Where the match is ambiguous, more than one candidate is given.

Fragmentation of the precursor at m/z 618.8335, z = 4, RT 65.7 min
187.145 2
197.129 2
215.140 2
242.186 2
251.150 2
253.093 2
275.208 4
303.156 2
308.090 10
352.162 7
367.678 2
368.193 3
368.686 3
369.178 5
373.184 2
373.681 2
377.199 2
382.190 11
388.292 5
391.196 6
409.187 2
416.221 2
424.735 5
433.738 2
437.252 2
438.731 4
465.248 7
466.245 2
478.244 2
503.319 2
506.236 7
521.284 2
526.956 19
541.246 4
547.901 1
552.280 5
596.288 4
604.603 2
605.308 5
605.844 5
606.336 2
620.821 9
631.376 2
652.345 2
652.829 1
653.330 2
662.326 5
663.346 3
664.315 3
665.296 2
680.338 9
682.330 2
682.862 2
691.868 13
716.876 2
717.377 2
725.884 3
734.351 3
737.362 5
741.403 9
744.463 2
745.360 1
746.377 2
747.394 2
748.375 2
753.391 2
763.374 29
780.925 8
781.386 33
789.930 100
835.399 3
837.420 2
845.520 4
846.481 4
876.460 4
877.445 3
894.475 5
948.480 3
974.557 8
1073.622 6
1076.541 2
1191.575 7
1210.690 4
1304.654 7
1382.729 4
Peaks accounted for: y2 at 275.21; y3 at 388.29; y4 at 503.32; y5 at 631.38; y6 at 744.46; y8 at 974.56; y9 at 1073.62; y10 at 1210.69; y10^2+ at 605.84; y12 at 1382.73; y12^2+ at 691.87; y13^2+ at 741.40; y14^2+ at 789.93; y14^3+ at 526.96; b3 at 352.16; b4 at 465.25; b5 at 552.28; b6 at 680.34; b7 at 781.39; b7^2+ at 391.20; b8 at 894.48; y12-H2O^2+ at 682.86; y14-H2O^2+ at 780.93; b6-H2O at 662.33; b7-H2O at 763.37; b7-H2O^2+ at 382.19; b8-H2O at 876.46; b8-NH3 at 877.45; b8-H2O^2+ at 438.73; a4 at 437.25; a6 at 652.35; a7 at 753.39; TL-CO internal at 187.15; PV internal at 197.13; TL internal at 215.14; LK internal at 242.19; HL internal at 251.15; DH internal at 253.09; PVGD internal at 369.18; VGDH internal at 409.19; HLSQ internal at 466.25; PVGDH internal at 506.24; PVGDHV internal at 605.31
Best hit: VDHLSQTLPVGDHVETLQDLKK (99%)
Elemental formula: C108H178N30O36; Calculated mass: 2471.3020 Da; Explained intensity: 74%; Organism: Ixodes scapularis

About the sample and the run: For digestion, trypsin was used. Run on Q Exactive.